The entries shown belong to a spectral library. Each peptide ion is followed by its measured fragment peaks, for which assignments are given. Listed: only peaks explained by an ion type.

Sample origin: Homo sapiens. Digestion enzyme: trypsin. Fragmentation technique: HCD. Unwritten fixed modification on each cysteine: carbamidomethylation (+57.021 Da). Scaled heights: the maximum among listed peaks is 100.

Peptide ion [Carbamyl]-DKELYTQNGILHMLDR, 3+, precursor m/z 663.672
175.119 82 y1+
270.107 84 b2-NH3+
273.123 28 y2-NH3+
287.136 47 b2+
399.150 72 b3-NH3+
416.176 54 b3+
534.270 47 y4+
640.827 17 y11-NH3++
649.333 100 y11++
671.326 88 y5+
722.355 18 y12-NH3++
730.871 81 y12++
731.373 81 y12++ M+1
778.905 17 y13-NH3++
784.416 93 y6+
787.412 45 y13++
787.910 48 y13++ M+1
851.934 18 y14++
954.512 56 y8+
1068.563 65 y9+
Estimated confidence: 90%

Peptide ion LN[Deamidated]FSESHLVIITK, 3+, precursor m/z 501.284
110.072 11 immonium H
120.082 68 immonium F
129.103 32 y1-H2O+
130.087 25 y1-NH3+
147.113 44 y1+
201.124 94 a2+
207.114 11 int. FS-CO
217.081 6 int. SE
217.098 9 int. FS-H2O
225.099 9 int. SH
229.119 68 b2+
230.151 19 y2-H2O+
235.109 58 int. FS
248.162 82 y2+
263.104 18 int. N[Deamidated]F
326.245 7 int. LVI
332.126 9 int. N[Deamidated]FS-H2O
338.185 7 int. SHL
350.136 7 int. N[Deamidated]FS
361.246 40 y3+
412.277 19 y7++
437.251 8 int. SHLV
441.175 8 int. SESH
455.791 30 y8++
463.303 9 int. HLVI
474.331 34 y4+
511.310 18 y9-H2O++
520.312 15 y9++
554.826 13 y10-H2O++
563.830 81 y10++
573.399 29 y5+
628.361 16 y11-H2O++
637.364 100 y11++
685.873 14 y12-H2O++
686.484 31 y6+
694.877 65 y12++
816.354 16 b7+
823.544 26 y7+
910.580 25 y8+
1028.509 24 b9+
1039.621 11 y9+
1126.652 17 y10+
1141.593 17 b10+
Estimated confidence: 99%